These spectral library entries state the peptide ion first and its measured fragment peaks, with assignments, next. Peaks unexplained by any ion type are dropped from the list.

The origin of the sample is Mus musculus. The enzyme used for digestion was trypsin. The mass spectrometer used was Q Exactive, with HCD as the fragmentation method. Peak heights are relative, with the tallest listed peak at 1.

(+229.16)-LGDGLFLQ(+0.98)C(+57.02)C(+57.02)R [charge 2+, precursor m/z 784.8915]
112.087=0.09 <imm(R-NH3)>
120.081=0.21 <imm(F)>
158.092=0.15 <y1-NH3+>
175.119=0.33 <y1+>
230.170=1.00 <tag ion>
315.259=0.24 <a1+>
318.122=0.11 <y2-NH3+>
318.181=0.06 <internal GLF>
335.149=0.10 <y2+>
343.254=0.22 <b1+>
400.275=0.07 <b2+>
515.302=0.63 <b3+>
572.323=0.16 <b4+>
657.412=0.17 <a5+>
685.402=0.26 <b5+>
737.305=0.05 <y5+>
804.481=0.10 <a6+>
832.475=0.30 <b6+>
945.558=0.10 <b7+>
1054.479=0.46 <y8+>
1226.529=0.09 <y10+>
Match confidence: secure, 99%